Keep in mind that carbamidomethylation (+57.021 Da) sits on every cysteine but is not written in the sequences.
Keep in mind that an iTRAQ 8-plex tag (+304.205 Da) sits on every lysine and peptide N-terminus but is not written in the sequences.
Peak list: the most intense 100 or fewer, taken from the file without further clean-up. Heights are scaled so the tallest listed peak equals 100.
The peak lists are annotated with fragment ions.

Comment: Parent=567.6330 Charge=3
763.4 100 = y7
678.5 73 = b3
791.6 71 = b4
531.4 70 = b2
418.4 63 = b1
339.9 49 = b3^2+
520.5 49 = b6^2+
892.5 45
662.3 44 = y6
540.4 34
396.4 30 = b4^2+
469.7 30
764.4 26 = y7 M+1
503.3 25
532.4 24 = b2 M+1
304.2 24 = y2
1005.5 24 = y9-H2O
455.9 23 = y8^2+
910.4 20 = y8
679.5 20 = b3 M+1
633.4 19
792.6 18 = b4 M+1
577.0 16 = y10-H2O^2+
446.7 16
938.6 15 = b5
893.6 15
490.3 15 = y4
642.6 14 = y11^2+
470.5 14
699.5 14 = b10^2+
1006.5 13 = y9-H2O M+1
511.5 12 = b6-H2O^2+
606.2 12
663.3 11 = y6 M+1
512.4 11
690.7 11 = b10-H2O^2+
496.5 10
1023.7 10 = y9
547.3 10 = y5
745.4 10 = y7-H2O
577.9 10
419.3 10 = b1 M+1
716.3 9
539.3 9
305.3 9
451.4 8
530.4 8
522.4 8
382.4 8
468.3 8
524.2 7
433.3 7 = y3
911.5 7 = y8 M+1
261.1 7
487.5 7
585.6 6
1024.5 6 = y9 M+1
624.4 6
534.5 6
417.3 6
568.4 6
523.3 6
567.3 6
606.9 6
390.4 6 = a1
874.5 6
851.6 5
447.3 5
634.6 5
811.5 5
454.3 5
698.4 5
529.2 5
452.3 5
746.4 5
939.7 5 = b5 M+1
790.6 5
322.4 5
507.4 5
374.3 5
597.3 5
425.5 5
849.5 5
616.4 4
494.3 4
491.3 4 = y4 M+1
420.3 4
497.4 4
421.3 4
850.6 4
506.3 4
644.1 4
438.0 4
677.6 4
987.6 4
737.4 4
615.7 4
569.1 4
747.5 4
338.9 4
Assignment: IIM(+15.99)LFTDGGEER
Certainty: 99%
Other possibilities: none
Mods: oxidation on M3
Molecular formula: C67[13C]7H121N18[15N]O24S
Bonds covered: 10 of 11
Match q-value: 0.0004

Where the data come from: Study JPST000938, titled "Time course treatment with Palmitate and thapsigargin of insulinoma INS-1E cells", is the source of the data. The sample was taken from Rattus rattus. Sample conditions: material: INS-1E insulinoma cells; strain: INS-1E. The proteins had been digested by trypsin. Acquisition: CID on LTQ Orbitrap Velos. Expect fragment mass errors of up to 0.5 m/z.